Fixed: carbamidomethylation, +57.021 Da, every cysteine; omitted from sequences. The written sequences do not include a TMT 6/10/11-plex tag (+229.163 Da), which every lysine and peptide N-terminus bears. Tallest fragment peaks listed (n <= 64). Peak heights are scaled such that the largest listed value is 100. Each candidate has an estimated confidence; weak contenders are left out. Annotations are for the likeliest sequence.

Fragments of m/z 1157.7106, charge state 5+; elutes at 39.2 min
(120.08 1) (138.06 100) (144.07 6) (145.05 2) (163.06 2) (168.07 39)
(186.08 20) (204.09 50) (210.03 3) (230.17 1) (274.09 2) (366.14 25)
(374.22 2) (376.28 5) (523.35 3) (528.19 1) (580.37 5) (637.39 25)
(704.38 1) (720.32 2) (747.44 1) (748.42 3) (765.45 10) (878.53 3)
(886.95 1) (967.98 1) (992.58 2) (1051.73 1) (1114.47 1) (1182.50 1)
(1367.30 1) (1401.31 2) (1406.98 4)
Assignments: -
Likeliest peptide: unknown
Precursor neutral mass: 5783.517 Da

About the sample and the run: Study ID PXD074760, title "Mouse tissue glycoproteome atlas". The sample originates from Mus musculus. Conditions of this sample: strain: C57BL/6N; material: small intestine; extract: glycopeptide enriched (ZIC-HILIC); sex: 5 male and 5 female mice plus pooled reference in one TMT set. Proteolysis was carried out with trypsin. MS/MS on Orbitrap Exploris 240, fragmentation by HCD.